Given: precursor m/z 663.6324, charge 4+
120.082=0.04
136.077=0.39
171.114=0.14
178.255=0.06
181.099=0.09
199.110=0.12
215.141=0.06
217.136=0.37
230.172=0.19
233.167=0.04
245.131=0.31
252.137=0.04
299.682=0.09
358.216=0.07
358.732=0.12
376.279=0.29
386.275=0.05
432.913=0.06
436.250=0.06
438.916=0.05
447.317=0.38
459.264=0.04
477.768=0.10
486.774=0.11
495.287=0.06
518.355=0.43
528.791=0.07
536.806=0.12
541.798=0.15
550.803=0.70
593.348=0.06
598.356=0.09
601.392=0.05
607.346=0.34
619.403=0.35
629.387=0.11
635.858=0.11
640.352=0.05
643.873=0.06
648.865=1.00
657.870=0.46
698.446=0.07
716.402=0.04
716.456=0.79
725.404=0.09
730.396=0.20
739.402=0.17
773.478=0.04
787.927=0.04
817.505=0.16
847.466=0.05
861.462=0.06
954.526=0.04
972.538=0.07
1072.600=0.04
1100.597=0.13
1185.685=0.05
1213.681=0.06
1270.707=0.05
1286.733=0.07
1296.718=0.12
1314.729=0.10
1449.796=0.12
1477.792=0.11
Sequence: (+229.16)-RPDTTATQLTYPFITPTAAK(+229.16) (99%)
Modifications: a TMT 6/10/11-plex tag on the N-terminus and a TMT 6/10/11-plex tag on K20
Calculated monoisotopic mass: 2650.4736 Da
Mass error: +10.1 ppm
Backbone bonds with an ion: 16 of 19
Protein match: CRISPR-associated protein Cas5 (Dhaf_3937, B8FSG3)
Position in protein: 17-36
Taxon: Desulfitobacterium hafniense
Residues the ladder does not order: P2-D3, T4-A6
Peak identities:
* 376.279 = y1
* 447.317 = y2
* 518.355 = y3
* 619.403 = y4
* 716.456 = y5
* 358.732 = y5++
* 817.505 = y6
* 386.275 = b1
* 598.356 = b3
* 299.682 = b3++
* 436.250 = b6++
* 972.538 = b7
* 486.774 = b7++
* 1100.597 = b8
* 550.803 = b8++
* 1213.681 = b9
* 607.346 = b9++
* 1314.729 = b10
* 657.870 = b10++
* 1477.792 = b11
* 739.402 = b11++
* 787.927 = b12++
* 861.462 = b13++
* 601.392 = y4-H2O
* 698.446 = y5-H2O
* 954.526 = b7-H2O
* 477.768 = b7-H2O++
* 541.798 = b8-H2O++
* 1296.718 = b10-H2O
* 648.865 = b10-H2O++
* 730.396 = b11-H2O++
* 1072.600 = a8
* 1185.685 = a9
* 1286.733 = a10
* 1449.796 = a11
* 171.114 = int(TP-CO)
* 181.099 = int(TP-H2O)
* 199.110 = int(TP)
* 215.141 = int(LT)
* 217.136 = int(PF-CO)
* 245.131 = int(PF)
* 358.216 = int(PFI)
* 459.264 = int(PFIT)
* 120.082 = immonium F
* 136.077 = immonium Y
* 230.172 = tag ion

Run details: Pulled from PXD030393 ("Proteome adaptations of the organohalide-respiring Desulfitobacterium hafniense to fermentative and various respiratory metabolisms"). Sample species: Desulfitobacterium hafniense DCB-2. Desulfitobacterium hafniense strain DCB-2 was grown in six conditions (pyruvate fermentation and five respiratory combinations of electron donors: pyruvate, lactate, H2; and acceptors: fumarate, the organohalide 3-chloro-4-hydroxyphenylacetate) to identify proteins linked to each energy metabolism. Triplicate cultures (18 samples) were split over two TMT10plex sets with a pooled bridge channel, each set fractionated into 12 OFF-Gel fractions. Experimental condition: strain: DCB-2; material: cells; extract: OFF-Gel peptide fraction; fraction: 12. Digest: trypsin. Note that the data were acquired on Orbitrap Fusion Lumos with HCD fragmentation.